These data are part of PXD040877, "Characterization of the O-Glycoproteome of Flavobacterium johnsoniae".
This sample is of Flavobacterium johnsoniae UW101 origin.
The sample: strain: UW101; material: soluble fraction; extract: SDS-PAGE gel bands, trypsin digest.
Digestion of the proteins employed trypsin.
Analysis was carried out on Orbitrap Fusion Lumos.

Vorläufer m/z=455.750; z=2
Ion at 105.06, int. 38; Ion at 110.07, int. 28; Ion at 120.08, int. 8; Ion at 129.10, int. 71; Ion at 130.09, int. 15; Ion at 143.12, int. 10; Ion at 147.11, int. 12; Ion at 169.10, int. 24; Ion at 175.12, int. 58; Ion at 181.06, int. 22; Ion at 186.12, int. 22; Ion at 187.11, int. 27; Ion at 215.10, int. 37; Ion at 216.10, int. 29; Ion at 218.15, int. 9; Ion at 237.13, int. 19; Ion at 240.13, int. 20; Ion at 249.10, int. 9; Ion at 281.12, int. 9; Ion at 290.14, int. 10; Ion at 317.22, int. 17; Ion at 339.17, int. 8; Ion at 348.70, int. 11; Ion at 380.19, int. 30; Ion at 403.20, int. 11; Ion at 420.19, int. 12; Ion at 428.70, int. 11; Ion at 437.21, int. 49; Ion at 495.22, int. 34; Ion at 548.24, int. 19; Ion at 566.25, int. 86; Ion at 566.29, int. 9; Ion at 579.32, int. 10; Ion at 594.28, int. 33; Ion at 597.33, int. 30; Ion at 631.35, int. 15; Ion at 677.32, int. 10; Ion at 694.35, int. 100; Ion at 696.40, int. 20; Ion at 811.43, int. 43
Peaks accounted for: 147.11 [y1 +K]; 218.15 [y2 +A]; 317.22 [y3 +V]; 597.33 [y5 +E(me)H]; 696.40 [y6 +V]; 348.70 [y6(2+)]; 811.43 [y7 +D]; 215.10 [b2 +VD]; 594.28 [b5 +VE(me)H]; 129.10 [y1-18]; 130.09 [y1-17]; 579.32 [y5-18]; 187.11 [a2]; 566.29 [a5]; 380.19 [int. VE(me)H]; 495.22 [int. DVE(me)H]; 110.07 [imm H]
Shortlist:
1. VDVE(me)HVAK (probable, 90%)
Formula: C40H67N11O13
Share of listed intensity explained: 42%
Backbone bonds with an ion: 6 of 7
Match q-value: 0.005
Source protein: site-specific DNA-methyltransferase (adenine-specific) (Fjoh_4393, A5FBM8)
Residues: 447-454
Protein's organism: Flavobacterium johnsoniae
Precursor neutral mass: 909.485 Da